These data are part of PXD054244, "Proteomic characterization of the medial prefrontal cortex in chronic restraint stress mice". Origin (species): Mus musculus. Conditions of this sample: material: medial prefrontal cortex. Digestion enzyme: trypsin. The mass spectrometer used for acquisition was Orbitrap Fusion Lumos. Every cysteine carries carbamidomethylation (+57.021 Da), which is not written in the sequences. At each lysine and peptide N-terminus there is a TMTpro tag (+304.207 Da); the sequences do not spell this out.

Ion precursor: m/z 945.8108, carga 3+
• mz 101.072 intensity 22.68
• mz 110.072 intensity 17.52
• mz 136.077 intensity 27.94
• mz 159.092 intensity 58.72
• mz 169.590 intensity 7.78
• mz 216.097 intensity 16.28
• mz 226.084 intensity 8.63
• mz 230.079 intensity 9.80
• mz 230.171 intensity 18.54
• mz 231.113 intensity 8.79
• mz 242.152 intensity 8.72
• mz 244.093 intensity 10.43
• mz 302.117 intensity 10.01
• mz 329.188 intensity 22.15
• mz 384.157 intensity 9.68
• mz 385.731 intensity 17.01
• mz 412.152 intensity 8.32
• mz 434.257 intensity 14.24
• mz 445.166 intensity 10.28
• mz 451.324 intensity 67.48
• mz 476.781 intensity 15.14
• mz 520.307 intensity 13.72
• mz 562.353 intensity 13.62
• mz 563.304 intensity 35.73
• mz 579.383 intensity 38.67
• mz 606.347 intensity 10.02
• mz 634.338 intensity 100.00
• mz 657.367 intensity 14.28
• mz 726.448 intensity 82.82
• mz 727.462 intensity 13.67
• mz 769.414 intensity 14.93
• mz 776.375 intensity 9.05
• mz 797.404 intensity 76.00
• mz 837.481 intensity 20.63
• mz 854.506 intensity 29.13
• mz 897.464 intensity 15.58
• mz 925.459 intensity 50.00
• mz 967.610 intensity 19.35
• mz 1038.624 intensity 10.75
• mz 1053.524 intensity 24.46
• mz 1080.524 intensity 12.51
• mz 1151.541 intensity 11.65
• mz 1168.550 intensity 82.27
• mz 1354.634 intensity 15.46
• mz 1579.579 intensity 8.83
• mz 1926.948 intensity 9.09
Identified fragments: 451.324 = y1+ | 579.383 = y2+ | 726.448 = y3+ | 854.506 = y4+ | 1038.624 = y6+ | 434.257 = b1+ | 563.304 = b2+ | 634.338 = b3+ | 797.404 = b4+ | 925.459 = b5+ | 1053.524 = b6+ | 1168.550 = b7+ | 1354.634 = b8+ | 562.353 = y2-NH3+ | 837.481 = y4-NH3+ | 606.347 = a3+ | 769.414 = a4+ | 897.464 = a5+ | 216.097 = int(SQ) | 242.152 = int(LQ) | 244.093 = int(QD) | 302.117 = int(DW) | 101.072 = imm Q | 136.077 = imm Y | 159.092 = imm W
Call: EEAYQQDWSQNNALQFQK (prob. 0.90)
PTMs: only the fixed ones
Formula: C113[13C]14H189N29[15N]4O40
Calculated mass: 2834.4121 Da
Precursor mass error: -0.5 ppm
Explained intensity: 76%
Bond coverage: 13 of 17
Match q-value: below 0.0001
From protein: Glutamate receptor ionotropic, NMDA 2A (Grin2a, P35436)
Residues: 1264-1281
Neutral mass: 2834.411 Da
Residues the ladder does not order: S9-N12, A13-L14